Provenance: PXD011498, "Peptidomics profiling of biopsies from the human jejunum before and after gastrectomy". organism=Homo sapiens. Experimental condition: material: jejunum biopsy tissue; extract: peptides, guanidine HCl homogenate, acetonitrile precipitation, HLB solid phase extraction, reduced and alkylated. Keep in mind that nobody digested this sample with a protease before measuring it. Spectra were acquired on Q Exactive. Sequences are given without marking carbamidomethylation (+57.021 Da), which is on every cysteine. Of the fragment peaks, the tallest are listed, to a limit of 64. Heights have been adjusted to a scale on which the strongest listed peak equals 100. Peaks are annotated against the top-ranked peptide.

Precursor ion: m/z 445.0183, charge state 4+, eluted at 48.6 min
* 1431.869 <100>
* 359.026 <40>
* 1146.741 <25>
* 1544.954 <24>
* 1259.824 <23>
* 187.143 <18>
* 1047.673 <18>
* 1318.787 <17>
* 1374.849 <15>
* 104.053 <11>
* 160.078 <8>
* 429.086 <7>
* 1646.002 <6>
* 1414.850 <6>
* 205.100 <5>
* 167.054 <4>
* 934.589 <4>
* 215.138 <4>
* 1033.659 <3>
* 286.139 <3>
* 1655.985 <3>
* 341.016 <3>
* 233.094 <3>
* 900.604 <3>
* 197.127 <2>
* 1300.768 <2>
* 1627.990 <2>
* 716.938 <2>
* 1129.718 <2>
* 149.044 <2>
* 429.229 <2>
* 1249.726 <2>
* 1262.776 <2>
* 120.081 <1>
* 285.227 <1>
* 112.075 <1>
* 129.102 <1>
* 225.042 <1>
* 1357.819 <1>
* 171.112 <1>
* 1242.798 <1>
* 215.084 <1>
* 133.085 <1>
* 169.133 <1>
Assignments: 900.604: y7, 1047.673: y8, 1146.741: y9, 1259.824: y10, 1374.849: y11, 1431.869: y12, 1544.954: y13, 1646.002: y14, 233.094: b2, 1129.718: y9-NH3, 1242.798: y10-NH3, 1357.819: y11-NH3, 1414.850: y12-NH3, 1627.990: y14-H2O, 215.084: b2-H2O, 205.100: a2, 171.112: int(LG), 187.143: int(TL-CO), 197.127: int(TL-H2O), 215.138: int(TL), 286.139: int(LGD), 104.053: imm. M, 120.081: imm. F
Rank 1: MTLGDIVFKRISKRI
Posterior probability: 99%
Elemental formula: C80H141N23O20S
Organism: Homo sapiens